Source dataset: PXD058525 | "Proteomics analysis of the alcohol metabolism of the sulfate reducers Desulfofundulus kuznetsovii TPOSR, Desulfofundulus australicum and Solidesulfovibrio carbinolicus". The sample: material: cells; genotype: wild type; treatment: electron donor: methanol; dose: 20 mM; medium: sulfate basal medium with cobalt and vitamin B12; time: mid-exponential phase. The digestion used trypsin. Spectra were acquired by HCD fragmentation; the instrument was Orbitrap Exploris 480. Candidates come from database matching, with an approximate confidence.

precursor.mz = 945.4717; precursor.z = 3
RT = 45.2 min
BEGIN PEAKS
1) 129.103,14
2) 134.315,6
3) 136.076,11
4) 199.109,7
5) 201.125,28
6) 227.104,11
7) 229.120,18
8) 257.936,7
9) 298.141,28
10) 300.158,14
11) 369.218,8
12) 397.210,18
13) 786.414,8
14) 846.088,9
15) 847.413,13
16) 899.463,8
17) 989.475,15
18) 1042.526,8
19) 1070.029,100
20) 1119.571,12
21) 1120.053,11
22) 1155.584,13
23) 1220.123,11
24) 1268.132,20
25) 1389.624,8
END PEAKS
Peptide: DIAPEAVPLMLTGHGDLDAAMAAVNEGR
Est. probability: 90%
Other possibilities: none in contention
Molecular formula: C120H196N34O41S2 | Theoretical neutral mass: 2833.3739 Da | Source protein: histidine kinase (C3Y92_17790, A0A4P6HNZ9) | Location: 72-99 | Precursor neutral mass: 2833.393 Da
Peak annotations:
199.109  internal PE-CO
201.125  a2
227.104  internal PE
229.120  b2
298.141  internal APE
300.158  b3
369.218  a4
397.210  b4
847.413  y8
989.475  y10
1070.029  y21²⁺
1119.571  y22²⁺
1268.132  y25²⁺